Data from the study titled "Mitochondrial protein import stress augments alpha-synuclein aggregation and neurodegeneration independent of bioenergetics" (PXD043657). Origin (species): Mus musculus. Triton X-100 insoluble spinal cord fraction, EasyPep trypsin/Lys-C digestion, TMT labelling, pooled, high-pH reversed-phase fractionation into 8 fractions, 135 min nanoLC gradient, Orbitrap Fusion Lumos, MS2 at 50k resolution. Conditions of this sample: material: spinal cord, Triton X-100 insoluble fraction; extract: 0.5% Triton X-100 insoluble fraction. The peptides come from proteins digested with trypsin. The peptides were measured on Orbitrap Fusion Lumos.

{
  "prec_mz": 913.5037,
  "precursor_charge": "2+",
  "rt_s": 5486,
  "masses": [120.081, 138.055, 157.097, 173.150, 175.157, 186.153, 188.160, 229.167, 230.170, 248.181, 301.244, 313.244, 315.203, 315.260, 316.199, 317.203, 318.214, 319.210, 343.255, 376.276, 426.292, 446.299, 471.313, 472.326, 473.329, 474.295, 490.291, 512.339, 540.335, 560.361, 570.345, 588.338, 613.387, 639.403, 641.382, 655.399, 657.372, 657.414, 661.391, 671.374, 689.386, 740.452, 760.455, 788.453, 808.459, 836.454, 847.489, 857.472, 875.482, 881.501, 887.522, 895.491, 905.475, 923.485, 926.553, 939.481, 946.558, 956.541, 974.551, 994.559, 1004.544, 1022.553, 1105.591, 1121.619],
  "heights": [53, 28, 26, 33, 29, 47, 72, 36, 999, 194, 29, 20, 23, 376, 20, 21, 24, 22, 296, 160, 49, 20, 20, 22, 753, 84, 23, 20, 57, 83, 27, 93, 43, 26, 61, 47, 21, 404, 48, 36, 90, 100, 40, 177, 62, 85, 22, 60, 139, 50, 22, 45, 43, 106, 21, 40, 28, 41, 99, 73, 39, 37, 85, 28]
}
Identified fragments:
y1 +K(+229.16) 376.276
y2 +P 473.329
y3 +S 560.361
y4 +P 657.414
b1 +(+229.16)-I 343.255
b2 +M 474.295
b3 +N 588.338
b4 +T 689.386
b5 +F 836.454
b6 +S 923.485
b7 +V 1022.553
y4-H2O 639.403
y5-CH4SO 740.452
y7-CH4SO 926.553
b4-H2O 671.374
b6-H2O 905.475
b7-H2O 1004.544
b8-CH4SO 1105.591
a1 315.260
a2 446.299
a4 661.391
a5 808.459
a6 895.491
a7 994.559
p-CH4SO(2+) 881.501
imm F 120.081
whole tag 230.170
What it could be:
#1 (+229.16)-IMNTFSVM(+15.99)PSPK(+229.16), almost certain, 99%
Mods: a TMT 6/10/11-plex tag on the N-terminus, oxidation on M8 and a TMT 6/10/11-plex tag on K12 | Elemental formula: C76[13C]8H138N16[15N]2O22S2 | Precursor error: +2.5 ppm | Intensity explained: 71% | Order not fixed by the main ion series: none